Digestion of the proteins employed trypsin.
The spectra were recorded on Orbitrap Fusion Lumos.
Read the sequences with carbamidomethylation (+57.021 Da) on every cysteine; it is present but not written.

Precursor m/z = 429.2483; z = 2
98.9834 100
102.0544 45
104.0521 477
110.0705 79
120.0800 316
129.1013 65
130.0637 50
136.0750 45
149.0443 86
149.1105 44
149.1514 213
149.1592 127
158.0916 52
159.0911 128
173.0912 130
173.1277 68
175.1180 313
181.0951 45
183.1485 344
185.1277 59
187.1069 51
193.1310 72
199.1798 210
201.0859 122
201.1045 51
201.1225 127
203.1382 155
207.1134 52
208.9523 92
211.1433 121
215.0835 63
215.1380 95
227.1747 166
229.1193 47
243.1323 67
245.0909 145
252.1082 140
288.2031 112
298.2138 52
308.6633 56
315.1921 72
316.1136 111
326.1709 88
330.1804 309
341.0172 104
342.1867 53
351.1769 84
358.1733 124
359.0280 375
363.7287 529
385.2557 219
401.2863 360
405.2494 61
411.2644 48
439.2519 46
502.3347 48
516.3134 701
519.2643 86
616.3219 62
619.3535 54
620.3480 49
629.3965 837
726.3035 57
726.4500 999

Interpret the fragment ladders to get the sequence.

The neutral mass of the precursor (m/z 429.2483, 2+) is 856.482 Da.

Beginning at water plus a proton (19.018), read the y ions from the C-terminus:
y1 175.1180: +156.1002 = R
y2 288.2031: +113.0851 = L/I
y3 401.2863: +113.0832 = L/I
y4 516.3134: +115.0271 = D
y5 629.3965: +113.0831 = L/I
y6 726.4500: +97.0535 = P
Spacing between the final y ion and MH+: 131.04 = M

The match is MPLDILR (calculated mass 856.484 Da). The steps do not tell L from I, so the letters chosen there are not shown by the ladders.

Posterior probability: 0.99
Peaks accounted for: immonium M at 104.0521; y1-NH3 at 158.0916; y1 at 175.1180; internal PL-CO at 183.1485; internal IL-CO at 199.1798; a2 at 201.1045; internal LD-CO at 201.1225; internal PL at 211.1433; internal IL at 227.1747; internal LD at 229.1193; y2 at 288.2031; internal PLD at 326.1709; b3 at 342.1867; y6²⁺ at 363.7287; y3 at 401.2863; internal PLDI at 439.2519; y4 at 516.3134; y5 at 629.3965; y6 at 726.4500